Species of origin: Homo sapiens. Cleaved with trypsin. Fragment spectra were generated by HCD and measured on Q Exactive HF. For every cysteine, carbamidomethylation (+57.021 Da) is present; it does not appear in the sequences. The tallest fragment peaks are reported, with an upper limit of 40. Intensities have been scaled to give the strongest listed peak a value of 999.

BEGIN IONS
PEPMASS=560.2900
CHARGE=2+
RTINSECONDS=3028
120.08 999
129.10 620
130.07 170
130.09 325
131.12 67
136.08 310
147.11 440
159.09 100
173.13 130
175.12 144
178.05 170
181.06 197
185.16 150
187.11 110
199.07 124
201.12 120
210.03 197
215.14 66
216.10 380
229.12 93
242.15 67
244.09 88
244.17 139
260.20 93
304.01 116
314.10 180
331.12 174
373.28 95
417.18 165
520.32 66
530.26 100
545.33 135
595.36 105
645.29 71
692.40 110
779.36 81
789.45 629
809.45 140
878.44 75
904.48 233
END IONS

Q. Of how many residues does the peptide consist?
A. Its length is 10 residues.

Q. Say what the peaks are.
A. imm. F at 120.08, y7 at 789.45, y1-H2O at 129.10, y1 at 147.11, b2 at 216.10, y1-NH3 at 130.09, y8 at 904.48, b3-NH3 at 314.10, b3 at 331.12, int(DPFG) at 417.18, y5 at 545.33, b2-NH3 at 199.07, int(DL-CO) at 201.12, y6 at 692.40, int(PFGDL) at 530.26, y3 at 373.28, y2 at 260.20, int(DL) at 229.12, int(QD) at 244.09

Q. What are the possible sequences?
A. SQDPFGDLLK, 0.99

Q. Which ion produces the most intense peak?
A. The identity of the m/z 120.08 peak is imm. F: the immonium ion of phenylalanine.

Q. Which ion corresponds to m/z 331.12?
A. The peak at m/z 331.12 comes from b3, that is, the first 3 residues (SQD), charge 1+.